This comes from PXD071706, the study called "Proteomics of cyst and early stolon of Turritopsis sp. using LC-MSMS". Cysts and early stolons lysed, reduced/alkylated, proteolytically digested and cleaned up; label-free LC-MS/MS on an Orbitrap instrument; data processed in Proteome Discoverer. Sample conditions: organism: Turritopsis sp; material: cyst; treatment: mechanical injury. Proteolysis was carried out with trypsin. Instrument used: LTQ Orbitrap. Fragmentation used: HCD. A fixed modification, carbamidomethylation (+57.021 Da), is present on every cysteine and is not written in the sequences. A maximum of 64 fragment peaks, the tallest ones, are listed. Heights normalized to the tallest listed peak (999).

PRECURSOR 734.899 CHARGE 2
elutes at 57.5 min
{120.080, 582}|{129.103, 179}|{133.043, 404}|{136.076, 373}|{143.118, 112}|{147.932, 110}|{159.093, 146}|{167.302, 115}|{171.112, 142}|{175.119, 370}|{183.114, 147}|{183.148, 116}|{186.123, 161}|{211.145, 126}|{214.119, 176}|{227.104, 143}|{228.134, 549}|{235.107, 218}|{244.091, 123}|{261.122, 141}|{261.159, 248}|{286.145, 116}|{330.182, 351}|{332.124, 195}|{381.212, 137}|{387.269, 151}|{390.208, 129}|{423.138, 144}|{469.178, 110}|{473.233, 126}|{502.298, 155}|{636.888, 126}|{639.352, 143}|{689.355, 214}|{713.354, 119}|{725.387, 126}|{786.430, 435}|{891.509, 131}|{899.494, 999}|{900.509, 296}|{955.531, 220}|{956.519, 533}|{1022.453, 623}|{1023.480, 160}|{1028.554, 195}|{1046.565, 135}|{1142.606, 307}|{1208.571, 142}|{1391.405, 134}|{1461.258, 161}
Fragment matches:
  175.119 y1
  387.269 y3
  502.298 y4
  639.352 y5
  786.430 y6
  899.494 y7
  1028.554 y8
  1142.606 y9
  228.134 b2
  120.080 immonium F
Best candidate: INVNEIFHDLVR
ID confidence: 99%
Monoisotopic mass: 1467.7834 Da
Share of listed intensity explained: 34%
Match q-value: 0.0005
Observed mass: 1467.783 Da